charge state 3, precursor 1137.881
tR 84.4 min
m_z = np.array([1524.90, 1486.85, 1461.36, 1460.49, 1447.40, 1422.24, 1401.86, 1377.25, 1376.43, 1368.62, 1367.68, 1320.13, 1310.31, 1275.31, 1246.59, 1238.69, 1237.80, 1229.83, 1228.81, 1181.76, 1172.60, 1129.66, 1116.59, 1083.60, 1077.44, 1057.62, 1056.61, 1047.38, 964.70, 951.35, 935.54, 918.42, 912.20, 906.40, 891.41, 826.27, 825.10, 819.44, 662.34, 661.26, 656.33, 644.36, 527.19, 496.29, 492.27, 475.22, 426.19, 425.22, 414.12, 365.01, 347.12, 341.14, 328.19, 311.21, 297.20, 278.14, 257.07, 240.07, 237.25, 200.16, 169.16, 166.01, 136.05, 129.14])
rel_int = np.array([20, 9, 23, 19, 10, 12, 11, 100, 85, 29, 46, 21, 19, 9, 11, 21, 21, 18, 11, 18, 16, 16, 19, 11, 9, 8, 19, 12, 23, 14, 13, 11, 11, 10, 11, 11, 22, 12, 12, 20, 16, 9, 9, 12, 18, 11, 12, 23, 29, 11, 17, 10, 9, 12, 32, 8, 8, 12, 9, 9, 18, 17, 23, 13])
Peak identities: 136.05 (imm. Y) | 166.01 (y1+) | 237.25 (y2+) | 347.12 (y3-H2O+) | 365.01 (y3+) | 414.12 (b3+) | 475.22 (y4-H2O+) | 527.19 (b4+) | 656.33 (b5+) | 661.26 (y6+) | 819.44 (b6+) | 964.70 (b15++) | 1056.61 (b17++) | 1237.80 (b20++) | 1310.31 (b21-H2O++) | 1376.43 (b22++) | 1460.49 (b24++)
Peptide candidates:
#1 EFHLEYDKLEERPQLPSTFNYNPAQQAF, 90%
Modifications: none
Elemental formula: C156H223N39O48
Explained intensity: 32%
Bond coverage: 12 of 27
Neutral mass: 3410.621 Da

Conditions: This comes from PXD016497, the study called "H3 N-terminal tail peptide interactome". Organism: Xenopus laevis. Sample details: material: egg extract; extract: biotinylated H3.3 N-terminal tail peptide pull-down, streptavidin beads. The peptides result from digestion with trypsin. MS instrument: Orbitrap Fusion | fragmentation: HCD. Fragment tolerance: 0.5 m/z.